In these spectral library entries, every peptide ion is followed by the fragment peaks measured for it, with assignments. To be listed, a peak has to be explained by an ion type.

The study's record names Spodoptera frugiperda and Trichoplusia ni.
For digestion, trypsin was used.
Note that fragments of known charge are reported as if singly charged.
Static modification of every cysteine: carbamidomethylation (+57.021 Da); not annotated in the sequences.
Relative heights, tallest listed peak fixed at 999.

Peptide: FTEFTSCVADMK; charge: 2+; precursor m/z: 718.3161
120.081 999 immonium F
129.102 257 y(1)-H2O
130.087 104 y(1)-NH3
133.043 95 immonium C(cam)
143.118 52 VA-CO internal
147.113 230 y(1)
171.113 61 VA internal
221.129 491 a(2)
231.114 585 b(2)-H2O
248.070 64 SC internal
249.123 301 b(2)
278.154 315 y(2)
360.155 311 b(3)-H2O
378.165 90 b(3)
393.180 130 y(3)
464.218 243 y(4)
563.288 92 y(5)
723.316 119 y(6)
810.347 251 y(7)
911.394 249 y(8)
1058.466 288 y(9)
Confidence: very high

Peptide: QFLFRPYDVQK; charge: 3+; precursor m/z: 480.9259
120.081 588 immonium F
129.102 702 y(1)-H2O
130.086 410 y(1)-NH3
147.113 503 y(1)
248.139 89 a(2)
257.161 94 y(2)-H2O
258.123 162 b(2)-H2O
258.146 194 y(2)-NH3
374.240 106 y(3)
376.151 129 PYD internal
417.262 69 LFR internal
532.251 95 RPYD internal
674.377 60 b(5)-H2O
749.384 108 y(6)
905.483 126 y(7)
1049.520 999 b(8)-H2O
1052.551 307 y(8)
1148.592 116 b(9)-H2O
1165.631 170 y(9)
Confidence: very high